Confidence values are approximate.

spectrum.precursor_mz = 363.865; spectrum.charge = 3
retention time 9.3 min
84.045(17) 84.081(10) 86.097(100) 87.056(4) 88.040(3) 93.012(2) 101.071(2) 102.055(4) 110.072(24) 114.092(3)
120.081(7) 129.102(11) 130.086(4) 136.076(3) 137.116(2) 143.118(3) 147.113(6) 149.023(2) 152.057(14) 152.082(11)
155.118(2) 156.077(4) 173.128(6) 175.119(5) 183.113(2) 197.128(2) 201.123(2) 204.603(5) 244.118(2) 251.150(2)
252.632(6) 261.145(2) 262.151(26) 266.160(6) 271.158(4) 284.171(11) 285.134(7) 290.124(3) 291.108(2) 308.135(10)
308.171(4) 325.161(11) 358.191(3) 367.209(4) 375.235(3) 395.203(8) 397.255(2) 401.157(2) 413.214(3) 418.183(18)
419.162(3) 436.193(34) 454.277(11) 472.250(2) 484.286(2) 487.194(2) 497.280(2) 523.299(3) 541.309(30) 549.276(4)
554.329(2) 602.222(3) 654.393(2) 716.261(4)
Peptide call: [Acetyl]-HQQLSGLHK, confident, 99%
Formula: C47H76N16O14; Bond coverage: 7 of 8; Protein: RNA-binding protein 10 (RBM10, P98175); Protein positions: 777-785; Taxon: Homo sapiens; Observed mass: 1088.573 Da
Labelled peaks:
84.045,imm(Q-NH3)
84.081,imm(K-NH3)
86.097,imm(L/I)
101.071,imm(Q)
110.072,imm(H)
129.102,y1-H2O
130.086,y1-NH3
147.113,y1
152.082,a1
173.128,int(LS-CO)
183.113,int(LS-H2O)
201.123,int(LS)
251.150,int(LH)
262.151,y5-H2O++
266.160,y2-H2O
271.158,y5++
284.171,y2
290.124,b2-H2O
291.108,b2-NH3
308.135,b2
308.171,int(GLH)
358.191,precursor-NH3+++
395.203,int(SGLH)
397.255,y3
418.183,b3-H2O
436.193,b3
454.277,y4
523.299,y5-H2O
541.309,y5
549.276,b4
654.393,y6

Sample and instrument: The sample material stems from Homo sapiens. Conditions of this sample: strain: A549; material: cells; treatment: TNF-alpha; extract: FLAG-TNF receptor complex pull-down, in-gel digestion; method: SILAC labelling; fraction: 3. Proteolytic enzyme: trypsin. Fragmentation was carried out by HCD.